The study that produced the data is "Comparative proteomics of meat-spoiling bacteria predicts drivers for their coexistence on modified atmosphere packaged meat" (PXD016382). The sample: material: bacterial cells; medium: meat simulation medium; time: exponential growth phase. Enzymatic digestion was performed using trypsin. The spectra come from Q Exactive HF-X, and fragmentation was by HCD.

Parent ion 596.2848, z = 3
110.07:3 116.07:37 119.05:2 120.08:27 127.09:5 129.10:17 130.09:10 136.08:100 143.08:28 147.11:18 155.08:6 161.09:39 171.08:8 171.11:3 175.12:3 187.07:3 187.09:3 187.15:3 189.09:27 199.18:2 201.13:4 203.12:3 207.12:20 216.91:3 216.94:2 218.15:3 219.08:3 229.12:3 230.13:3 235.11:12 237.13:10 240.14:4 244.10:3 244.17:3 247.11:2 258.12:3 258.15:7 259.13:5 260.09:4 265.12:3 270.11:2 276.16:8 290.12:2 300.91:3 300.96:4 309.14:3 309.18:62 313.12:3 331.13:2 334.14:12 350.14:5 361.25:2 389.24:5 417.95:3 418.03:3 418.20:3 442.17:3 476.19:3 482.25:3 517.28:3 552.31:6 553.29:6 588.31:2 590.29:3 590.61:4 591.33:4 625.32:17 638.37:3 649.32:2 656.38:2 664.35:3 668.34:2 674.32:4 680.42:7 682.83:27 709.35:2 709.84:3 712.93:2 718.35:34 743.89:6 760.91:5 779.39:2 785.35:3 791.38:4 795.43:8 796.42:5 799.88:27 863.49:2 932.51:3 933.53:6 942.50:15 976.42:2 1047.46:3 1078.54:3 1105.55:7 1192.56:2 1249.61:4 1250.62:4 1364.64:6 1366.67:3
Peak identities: 147.11 (y1+ +K); 276.16 (y2+ +E); 389.24 (y3+ +L); 552.31 (y4+ +Y); 795.43 (y6+ +DK); 942.50 (y7+ +F); 553.29 (y8++ +Y); 1249.61 (y10+ +GS); 625.32 (y10++); 1364.64 (y11+ +D); 682.83 (y11++); 718.35 (y12++ +A); 799.88 (y13++ +Y); 189.09 (b2+ +ST); 129.10 (y1-H2O+); 130.09 (y1-NH3+); 258.15 (y2-H2O+); 259.13 (y2-NH3+); 674.32 (y11-NH3++); 709.35 (y12-H2O++); 709.84 (y12-NH3++); 791.38 (y13-NH3++); 171.08 (b2-H2O+); 334.14 (b3-H2O+); 161.09 (a2+); 590.29 (prec-H2O+++); 590.61 (prec-NH3+++); 187.07 (int(AD)); 207.12 (int(YA-CO)); 235.11 (int(YA)); 237.13 (int(TY-CO)); 244.10 (int(ADG)); 247.11 (int(TY-H2O)); 260.09 (int(DGS)); 265.12 (int(TY)); 331.13 (int(ADGS)); 350.14 (int(YAD)); 120.08 (imm. F); 136.08 (imm. Y); 1250.62 (y10+ M+1)
Best hit: STYADGSYFDKYLEK (confidence 0.99)
Elemental formula: C82H115N17O28
Cleavages seen: 11 of 14
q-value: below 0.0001
From protein: Ribonucleoside-diphosphate reductase (nrdE, A0AB35FZK5)
Precursor neutral mass: 1785.833 Da